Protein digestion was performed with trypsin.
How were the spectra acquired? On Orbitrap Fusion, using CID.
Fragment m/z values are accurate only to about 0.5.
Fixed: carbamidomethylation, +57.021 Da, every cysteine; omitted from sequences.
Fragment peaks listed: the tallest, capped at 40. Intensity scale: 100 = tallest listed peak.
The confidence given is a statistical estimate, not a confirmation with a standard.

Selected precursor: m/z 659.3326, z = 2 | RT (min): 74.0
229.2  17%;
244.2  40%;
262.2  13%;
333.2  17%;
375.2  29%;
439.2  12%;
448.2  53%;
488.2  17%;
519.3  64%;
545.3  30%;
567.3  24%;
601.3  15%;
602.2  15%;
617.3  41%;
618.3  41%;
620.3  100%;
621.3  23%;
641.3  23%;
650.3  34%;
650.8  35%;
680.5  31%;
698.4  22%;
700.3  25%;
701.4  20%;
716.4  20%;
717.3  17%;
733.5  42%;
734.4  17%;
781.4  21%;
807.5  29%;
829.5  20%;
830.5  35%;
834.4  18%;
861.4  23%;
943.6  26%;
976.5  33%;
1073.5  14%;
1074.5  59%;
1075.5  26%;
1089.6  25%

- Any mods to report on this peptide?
  No, none to report.

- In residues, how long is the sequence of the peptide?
  It has 12 residues.

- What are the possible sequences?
  EVLDQLTADASR - 99%

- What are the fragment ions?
  b_2 (229.2), y_2-H2O (244.2), y_2 (262.2), y_3 (333.2), b_4-H2O (439.2), y_4 (448.2), y_5 (519.3), y_10++ (545.3), b_5-H2O (567.3), y_6-H2O (602.2), y_6 (620.3), y_6 M+1 (621.3), prec-H2O++ (650.8), b_6-H2O (680.5), b_6 (698.4), y_7-NH3 (716.4), y_7 (733.5), y_7 M+1 (734.4), b_7-H2O (781.4), y_8 (861.4), y_9 (976.5), y_10 (1089.6)

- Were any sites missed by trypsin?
  None present.

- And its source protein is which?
  U-box domain-containing protein (AB1Y20_011561, A0AB34IGV7), residues 730 to 741.

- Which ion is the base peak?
  m/z 620.3 is due to y_6, that is, the last 6 residues (TADASR), charge 1+.

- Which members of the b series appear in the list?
  b2 and b6.